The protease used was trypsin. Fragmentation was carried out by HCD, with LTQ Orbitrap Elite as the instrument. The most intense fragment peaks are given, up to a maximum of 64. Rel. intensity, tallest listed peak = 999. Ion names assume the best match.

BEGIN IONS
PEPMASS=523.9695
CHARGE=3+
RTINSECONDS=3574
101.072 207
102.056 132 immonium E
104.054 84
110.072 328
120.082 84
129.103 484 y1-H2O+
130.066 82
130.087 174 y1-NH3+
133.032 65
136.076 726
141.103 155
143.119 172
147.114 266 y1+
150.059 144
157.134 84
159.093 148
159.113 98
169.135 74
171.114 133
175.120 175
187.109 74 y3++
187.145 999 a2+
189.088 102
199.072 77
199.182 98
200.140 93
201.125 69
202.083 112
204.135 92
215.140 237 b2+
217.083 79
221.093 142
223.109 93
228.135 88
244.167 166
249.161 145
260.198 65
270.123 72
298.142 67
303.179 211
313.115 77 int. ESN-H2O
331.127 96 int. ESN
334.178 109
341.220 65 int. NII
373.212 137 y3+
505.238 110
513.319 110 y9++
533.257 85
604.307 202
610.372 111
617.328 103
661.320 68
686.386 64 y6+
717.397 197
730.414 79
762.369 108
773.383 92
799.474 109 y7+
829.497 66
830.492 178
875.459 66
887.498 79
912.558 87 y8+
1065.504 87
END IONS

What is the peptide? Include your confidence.
1. TIESNIIINAKPEK (99%)

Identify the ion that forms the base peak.
It is a2+ at m/z 187.145: the first 2 residues (TI), charge 1+, minus CO.

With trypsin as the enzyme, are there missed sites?
None.